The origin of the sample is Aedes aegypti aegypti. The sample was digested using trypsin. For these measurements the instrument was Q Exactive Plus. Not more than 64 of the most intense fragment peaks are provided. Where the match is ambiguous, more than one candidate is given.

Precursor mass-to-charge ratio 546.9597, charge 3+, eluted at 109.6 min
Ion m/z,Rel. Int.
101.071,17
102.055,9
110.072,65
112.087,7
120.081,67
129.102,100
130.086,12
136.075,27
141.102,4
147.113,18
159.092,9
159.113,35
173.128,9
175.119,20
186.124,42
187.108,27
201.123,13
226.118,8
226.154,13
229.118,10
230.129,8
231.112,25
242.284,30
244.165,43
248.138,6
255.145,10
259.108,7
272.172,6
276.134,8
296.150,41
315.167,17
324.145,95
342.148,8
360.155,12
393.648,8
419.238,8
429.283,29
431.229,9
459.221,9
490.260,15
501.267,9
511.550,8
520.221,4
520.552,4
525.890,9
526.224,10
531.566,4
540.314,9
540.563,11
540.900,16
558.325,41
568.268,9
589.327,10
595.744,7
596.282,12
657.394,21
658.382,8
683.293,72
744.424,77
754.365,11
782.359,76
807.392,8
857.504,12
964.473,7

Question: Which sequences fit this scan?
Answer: HWPFDVISVEGKPK
Match confidence: 99%

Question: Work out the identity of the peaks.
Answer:
y_1 +K	147.11
y_2 +P	244.17
y_4 +GK	429.28
y_5 +E	558.33
y_6 +V	657.39
y_7 +S	744.42
y_8 +I	857.50
b_2 +HW	324.15
b_4 +PF	568.27
b_5 +D	683.29
b_5^2	342.15
b_6 +V	782.36
y_1-18	129.10
y_1-17	130.09
y_2-18	226.15
y_5-18	540.31
b_8-18	964.47
a_2	296.15
a_6	754.37
SV-28 internal	159.11
IS-28 internal	173.13
GK internal	186.12
SV internal	187.11
IS internal	201.12
VE internal	229.12
EGK internal	315.17
PFD internal	360.16
PFDV internal	459.22
E immonium	102.06
H immonium	110.07
F immonium	120.08
W immonium	159.09

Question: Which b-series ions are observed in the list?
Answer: b2, b4, b5 and b6.

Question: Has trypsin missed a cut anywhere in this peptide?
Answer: None.

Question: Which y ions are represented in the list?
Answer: y1, y2, y4, y5, y6, y7 and y8.